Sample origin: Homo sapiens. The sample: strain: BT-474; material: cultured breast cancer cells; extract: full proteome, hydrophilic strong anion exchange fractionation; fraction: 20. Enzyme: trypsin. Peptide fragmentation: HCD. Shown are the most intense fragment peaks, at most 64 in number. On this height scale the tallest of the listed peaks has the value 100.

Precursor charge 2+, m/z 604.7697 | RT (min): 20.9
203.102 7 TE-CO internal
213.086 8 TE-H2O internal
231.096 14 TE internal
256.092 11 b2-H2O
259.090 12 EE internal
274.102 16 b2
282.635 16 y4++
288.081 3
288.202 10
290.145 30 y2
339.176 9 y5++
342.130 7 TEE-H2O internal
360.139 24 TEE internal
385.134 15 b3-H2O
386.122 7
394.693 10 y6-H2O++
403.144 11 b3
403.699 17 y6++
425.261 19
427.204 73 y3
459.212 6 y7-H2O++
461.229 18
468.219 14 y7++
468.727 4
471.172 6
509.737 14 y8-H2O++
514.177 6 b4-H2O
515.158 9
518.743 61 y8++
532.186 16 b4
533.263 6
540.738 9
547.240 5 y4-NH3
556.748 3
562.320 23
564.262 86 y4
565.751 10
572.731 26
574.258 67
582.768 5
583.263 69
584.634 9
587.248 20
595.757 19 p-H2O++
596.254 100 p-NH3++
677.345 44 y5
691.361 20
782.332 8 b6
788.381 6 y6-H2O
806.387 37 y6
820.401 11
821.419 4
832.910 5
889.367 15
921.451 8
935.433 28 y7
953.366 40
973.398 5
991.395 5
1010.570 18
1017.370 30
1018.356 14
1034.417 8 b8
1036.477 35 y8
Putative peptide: (carb)-ETEELHHDR (very strong, 99%)
Formula: C48H73N17O20
Calculated monoisotopic mass: 1207.5218 Da
Precursor error: +2.5 ppm
Backbone bonds with an ion: 8 of 8
From protein: Endothelial differentiation-related factor 1 (EDF1, O60869)
Position in protein: 64-72
Neutral mass: 1207.525 Da
Order taken from the database: none